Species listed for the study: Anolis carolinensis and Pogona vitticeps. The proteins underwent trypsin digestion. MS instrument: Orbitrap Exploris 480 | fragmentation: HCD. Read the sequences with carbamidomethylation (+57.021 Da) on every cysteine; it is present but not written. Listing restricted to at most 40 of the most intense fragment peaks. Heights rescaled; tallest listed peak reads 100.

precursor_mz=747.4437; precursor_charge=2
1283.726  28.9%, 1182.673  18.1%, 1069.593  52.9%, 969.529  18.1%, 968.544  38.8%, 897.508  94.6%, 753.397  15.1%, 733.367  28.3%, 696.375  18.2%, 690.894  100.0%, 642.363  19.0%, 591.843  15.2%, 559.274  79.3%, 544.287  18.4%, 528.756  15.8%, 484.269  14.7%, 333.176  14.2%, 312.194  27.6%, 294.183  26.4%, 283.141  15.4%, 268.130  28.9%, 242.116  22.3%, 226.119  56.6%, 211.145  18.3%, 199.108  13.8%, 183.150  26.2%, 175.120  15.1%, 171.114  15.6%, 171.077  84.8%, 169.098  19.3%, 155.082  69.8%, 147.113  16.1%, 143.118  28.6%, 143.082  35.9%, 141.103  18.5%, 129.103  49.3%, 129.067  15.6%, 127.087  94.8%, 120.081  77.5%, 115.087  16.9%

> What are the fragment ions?
147.113 y1 +K; 333.176 y3 +GE; 559.274 y5 +PE; 897.508 y8 +PKI; 968.544 y9 +A; 1069.593 y10 +T; 1182.673 y11 +L; 591.843 y11^2; 1283.726 y12 +T; 642.363 y12^2; 690.894 y13^2 +P; 211.145 b2 +IP; 312.194 b3 +T; 129.103 y1-H2O; 294.183 b3-H2O; 183.150 a2; 141.103 internal AP-CO; 169.098 internal AP; 171.114 internal PT-CO; 199.108 internal PT

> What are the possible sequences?
IPTLTAPKIPEGEK (90%)

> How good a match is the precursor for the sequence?
Compared with the calculated m/z (747.4323), the error amounts to +15.2 ppm.

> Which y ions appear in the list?
y1, y3, y5, y8, y9, y10, y11, y12 and y13.